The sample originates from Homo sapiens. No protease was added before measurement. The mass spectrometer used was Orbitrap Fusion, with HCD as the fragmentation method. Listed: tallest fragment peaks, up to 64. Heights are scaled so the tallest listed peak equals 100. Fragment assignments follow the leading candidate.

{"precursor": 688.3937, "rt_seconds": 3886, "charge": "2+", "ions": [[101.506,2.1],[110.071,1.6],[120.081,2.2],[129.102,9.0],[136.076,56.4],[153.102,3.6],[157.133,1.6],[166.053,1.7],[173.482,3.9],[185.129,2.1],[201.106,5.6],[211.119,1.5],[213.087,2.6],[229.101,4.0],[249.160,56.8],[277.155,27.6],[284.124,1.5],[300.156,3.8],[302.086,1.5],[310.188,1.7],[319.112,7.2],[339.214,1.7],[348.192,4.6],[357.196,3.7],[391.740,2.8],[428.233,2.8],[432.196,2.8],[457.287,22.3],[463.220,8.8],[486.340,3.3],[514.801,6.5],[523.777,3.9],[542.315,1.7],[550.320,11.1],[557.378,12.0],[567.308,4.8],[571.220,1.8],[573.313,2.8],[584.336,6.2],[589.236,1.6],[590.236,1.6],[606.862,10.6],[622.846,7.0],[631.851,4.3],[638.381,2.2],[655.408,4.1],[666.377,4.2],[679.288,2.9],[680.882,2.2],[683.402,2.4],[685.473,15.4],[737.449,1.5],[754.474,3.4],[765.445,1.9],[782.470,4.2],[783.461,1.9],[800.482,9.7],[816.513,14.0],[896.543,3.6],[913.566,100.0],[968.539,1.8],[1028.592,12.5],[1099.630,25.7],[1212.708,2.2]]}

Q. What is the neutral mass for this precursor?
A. That works out to 1374.773 Da: (m/z − 1.00728) × 2.

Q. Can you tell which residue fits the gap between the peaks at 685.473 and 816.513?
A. It works out to 131.040, which fits methionine (M) (residue mass 131.040).

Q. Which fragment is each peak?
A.
mz,ion
486.340,y4
557.378,y5 +A
685.473,y6 +K
816.513,y7 +M
913.566,y8 +P
457.287,y8^2
1028.592,y9 +D
514.801,y9^2
1099.630,y10 +A
550.320,y10^2
1212.708,y11 +L
606.862,y11^2
277.155,b2 +YL
348.192,b3 +A
463.220,b4 +D
523.777,b9^2
573.313,b10^2 +V
622.846,b11^2 +V
896.543,y8-17
249.160,a2
157.133,int LA-28
185.129,int LA
201.106,int PM-28
213.087,int DP
229.101,int PM
284.124,int ADP
300.156,int LAD
357.196,int PMK
428.233,int PMKA
584.336,int PMKAR
683.402,int PMKARV
136.076,immonium Y

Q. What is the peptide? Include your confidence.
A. YLADPMKARVVL
Confidence: near certain

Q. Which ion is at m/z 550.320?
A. The ion y10^2 accounts for m/z 550.320: the last 10 residues (ADPMKARVVL), charge 2+.